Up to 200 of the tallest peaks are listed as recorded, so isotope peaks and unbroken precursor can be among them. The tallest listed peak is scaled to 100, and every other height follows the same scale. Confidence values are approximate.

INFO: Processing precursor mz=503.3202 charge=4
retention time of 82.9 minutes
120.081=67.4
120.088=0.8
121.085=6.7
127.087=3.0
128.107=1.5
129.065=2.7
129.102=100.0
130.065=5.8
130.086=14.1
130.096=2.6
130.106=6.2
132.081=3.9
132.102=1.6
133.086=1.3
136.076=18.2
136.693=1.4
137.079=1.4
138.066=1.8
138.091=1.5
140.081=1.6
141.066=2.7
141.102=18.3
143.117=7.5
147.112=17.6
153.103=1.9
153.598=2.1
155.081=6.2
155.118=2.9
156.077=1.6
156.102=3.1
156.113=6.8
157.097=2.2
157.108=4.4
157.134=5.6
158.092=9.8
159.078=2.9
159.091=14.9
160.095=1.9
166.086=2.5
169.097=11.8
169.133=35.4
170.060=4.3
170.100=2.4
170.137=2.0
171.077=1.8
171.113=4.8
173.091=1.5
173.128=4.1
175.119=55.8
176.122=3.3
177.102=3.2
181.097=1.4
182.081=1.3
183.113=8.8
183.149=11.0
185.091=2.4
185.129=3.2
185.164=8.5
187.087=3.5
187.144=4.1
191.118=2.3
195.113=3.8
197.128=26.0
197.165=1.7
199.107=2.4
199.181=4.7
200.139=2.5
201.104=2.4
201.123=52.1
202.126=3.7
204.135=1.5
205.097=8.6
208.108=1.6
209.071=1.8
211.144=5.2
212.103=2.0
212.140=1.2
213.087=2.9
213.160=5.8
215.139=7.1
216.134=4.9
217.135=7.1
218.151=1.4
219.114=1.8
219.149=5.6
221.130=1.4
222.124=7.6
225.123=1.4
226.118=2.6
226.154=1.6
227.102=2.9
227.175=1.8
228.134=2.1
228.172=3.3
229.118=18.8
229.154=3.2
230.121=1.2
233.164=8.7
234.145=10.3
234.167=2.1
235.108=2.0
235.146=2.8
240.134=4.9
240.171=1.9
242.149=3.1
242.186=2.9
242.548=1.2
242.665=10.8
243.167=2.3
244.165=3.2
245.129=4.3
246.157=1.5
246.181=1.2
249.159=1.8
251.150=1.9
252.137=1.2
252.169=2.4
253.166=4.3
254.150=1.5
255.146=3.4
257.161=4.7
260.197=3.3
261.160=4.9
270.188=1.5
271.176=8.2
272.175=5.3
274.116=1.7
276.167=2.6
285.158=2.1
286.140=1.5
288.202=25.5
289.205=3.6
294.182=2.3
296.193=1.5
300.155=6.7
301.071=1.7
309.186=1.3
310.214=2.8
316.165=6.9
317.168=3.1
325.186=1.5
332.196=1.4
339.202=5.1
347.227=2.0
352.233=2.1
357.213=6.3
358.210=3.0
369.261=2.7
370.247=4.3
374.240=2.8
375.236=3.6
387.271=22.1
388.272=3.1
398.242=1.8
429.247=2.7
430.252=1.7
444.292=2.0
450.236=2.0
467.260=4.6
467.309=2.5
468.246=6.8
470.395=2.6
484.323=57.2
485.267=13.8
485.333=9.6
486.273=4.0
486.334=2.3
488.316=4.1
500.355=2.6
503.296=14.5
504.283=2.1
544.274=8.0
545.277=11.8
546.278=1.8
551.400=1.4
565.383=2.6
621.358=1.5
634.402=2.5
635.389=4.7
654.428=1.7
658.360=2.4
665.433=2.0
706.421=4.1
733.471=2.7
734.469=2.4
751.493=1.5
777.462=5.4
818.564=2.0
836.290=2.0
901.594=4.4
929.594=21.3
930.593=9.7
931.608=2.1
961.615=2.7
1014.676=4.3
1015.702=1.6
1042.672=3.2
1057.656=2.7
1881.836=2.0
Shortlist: {"DLKQPVVLRPLPGLPVIR": "high"}
Mods: none | Formula: C94H164N26O22 | Calculated monoisotopic mass: 2009.2514 Da | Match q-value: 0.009 | Neutral mass: 2009.252 Da | Order not shown by the fragments: D1-L2, P5-V6, V7-R9, P10-P12, G13-L14
Assigned peaks: 484.323 (y4); 175.119 (y1); 201.123 (a2); 288.202 (y2); 387.271 (y3); 229.118 (b2); 485.267 (b4); 242.665 (y4++); 158.092 (y1-NH3); 271.176 (y2-NH3); 468.246 (b4-NH3); 357.213 (b3); 339.202 (b3-H2O); 467.260 (b4-H2O); 157.108 (y1-H2O); 370.247 (y3-NH3); 486.273 (b4 M+1); 202.126 (a2 M+1); 289.205 (y2 M+1); 176.122 (y1 M+1); 388.272 (y3 M+1); 310.214 (int(LPV)); 369.261 (y3-H2O); 961.615 (y9); 565.383 (int(PVVLR)); 243.167 (y4++ M+1); 665.433 (y12++); 654.428 (y6); 325.186 (int(QPV)); 332.196 (b6-H2O++); 230.121 (b2 M+1)

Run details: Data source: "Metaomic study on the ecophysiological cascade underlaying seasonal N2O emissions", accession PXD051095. Sample details: organism: wastewater treatment plant microbial community; extract: total protein, tryptic peptides. Digestion protease: trypsin. Spectra were acquired by HCD fragmentation; the instrument was Q Exactive Plus.